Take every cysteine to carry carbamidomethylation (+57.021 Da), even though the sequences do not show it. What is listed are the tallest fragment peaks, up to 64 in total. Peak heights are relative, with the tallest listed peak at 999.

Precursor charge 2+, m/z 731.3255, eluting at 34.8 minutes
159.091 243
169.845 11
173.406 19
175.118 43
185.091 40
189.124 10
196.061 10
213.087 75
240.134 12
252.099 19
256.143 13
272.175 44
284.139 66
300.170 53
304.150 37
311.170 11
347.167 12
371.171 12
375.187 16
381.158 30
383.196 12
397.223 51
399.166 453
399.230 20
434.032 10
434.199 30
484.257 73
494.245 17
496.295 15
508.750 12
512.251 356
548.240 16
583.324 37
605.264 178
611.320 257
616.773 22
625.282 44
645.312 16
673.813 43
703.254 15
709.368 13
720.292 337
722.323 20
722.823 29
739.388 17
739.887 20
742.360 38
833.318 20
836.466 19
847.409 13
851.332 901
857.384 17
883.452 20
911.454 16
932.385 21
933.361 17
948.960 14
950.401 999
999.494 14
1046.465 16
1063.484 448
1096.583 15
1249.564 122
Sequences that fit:
1. DPWLVMN(deam)GNSGDR - 99%
Precursor error: +0.7 ppm
Intensity explained: 93%
Backbone bonds with an ion: 11 of 12
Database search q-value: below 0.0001
From protein: Acyl-homoserine lactone acylase QuiP (quiP, A0A0D8FX35)
Residues: 486-498
Species: Ferrimicrobium acidiphilum
Identified fragments:
159.091 243 Imm-W
169.845 11 ?
173.406 19 ?
175.118 43 y1
185.091 40 a2
189.124 10 ?
196.061 10 ?
213.087 75 b2
240.134 12 ?
252.099 19 ?
256.143 13 int PW-CO
272.175 44 int WL-CO
284.139 66 int PW
300.170 53 int WL
304.150 37 ?
311.170 11 ?
347.167 12 y3
371.171 12 a3
375.187 16 ?
381.158 30 b3-H2O
383.196 12 ?
397.223 51 int PWL
399.166 453 b3
399.230 20 ?
434.032 10 ?
434.199 30 y4
484.257 73 a4
494.245 17 b4-H2O
496.295 15 int PWLV
508.750 12 ?
512.251 356 b4
548.240 16 y5
583.324 37 a5
605.264 178 y6
611.320 257 b5
616.773 22 y11-NH3^2
625.282 44 y11^2
645.312 16 ?
673.813 43 y12^2
703.254 15 ?
709.368 13 ?
720.292 337 y7
722.323 20 precursor-H2O^2
722.823 29 precursor-H2O^2 M+1
739.388 17 ?
739.887 20 ?
742.360 38 b6
833.318 20 y8-H2O
836.466 19 ?
847.409 13 ?
851.332 901 y8
857.384 17 b7
883.452 20 ?
911.454 16 ?
932.385 21 y9-H2O
933.361 17 ?
948.960 14 ?
950.401 999 y9
999.494 14 ?
1046.465 16 y10-NH3
1063.484 448 y10
1096.583 15 ?
1249.564 122 y11

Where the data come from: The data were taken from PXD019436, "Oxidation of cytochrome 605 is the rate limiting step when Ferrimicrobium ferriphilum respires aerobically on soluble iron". Source organism: Ferrimicrobium acidiphilum DSM 19497. The sample: strain: DSM 19497; material: cells. Digestion: trypsin. Instrument and fragmentation method: Orbitrap Fusion, HCD.